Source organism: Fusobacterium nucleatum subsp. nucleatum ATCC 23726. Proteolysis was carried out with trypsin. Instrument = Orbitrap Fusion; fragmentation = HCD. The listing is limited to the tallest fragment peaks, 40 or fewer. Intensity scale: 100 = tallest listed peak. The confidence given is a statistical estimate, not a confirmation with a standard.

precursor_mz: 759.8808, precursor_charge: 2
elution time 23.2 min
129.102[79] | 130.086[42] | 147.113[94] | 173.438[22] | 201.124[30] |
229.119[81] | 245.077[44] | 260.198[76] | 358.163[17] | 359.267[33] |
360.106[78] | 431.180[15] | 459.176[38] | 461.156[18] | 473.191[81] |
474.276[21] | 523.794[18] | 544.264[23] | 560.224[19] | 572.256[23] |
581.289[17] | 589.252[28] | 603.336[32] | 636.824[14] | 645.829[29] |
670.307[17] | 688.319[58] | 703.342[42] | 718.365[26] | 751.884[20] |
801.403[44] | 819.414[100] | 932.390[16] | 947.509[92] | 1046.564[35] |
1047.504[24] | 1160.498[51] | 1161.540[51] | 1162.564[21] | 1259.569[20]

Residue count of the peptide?
Residues: 13.

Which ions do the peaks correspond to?
| m/z | ion |
|---|---|
| 147.113 | y1 +K |
| 260.198 | y2 +L |
| 359.267 | y3 +V |
| 603.336 | y5 +ED |
| 718.365 | y6 +D |
| 819.414 | y7 +T |
| 947.509 | y8 +K |
| 523.794 | y9^2+ +V |
| 645.829 | y11^2+ +ED |
| 703.342 | y12^2+ +D |
| 229.119 | b2 +ID |
| 358.163 | b3 +E |
| 473.191 | b4 +D |
| 572.256 | b5 +V |
| 801.403 | b7 +KT |
| 1160.498 | b10 +DED |
| 1259.569 | b11 +V |
| 129.102 | y1-H2O |
| 130.086 | y1-NH3 |
| 636.824 | y11-H2O^2+ |
| 201.124 | a2 |
| 544.264 | a5 |
| 245.077 | internal-DE |
| 360.106 | internal-DED |
| 459.176 | internal-DEDV |
| 461.156 | internal-TDED |

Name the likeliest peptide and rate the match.
IDEDVKTDEDVLK (99%)

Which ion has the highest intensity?
m/z 819.414 is assigned as y7, that is, the last 7 residues (TDEDVLK), charge 1+.

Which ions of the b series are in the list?
b2, b3, b4, b5, b7, b10 and b11.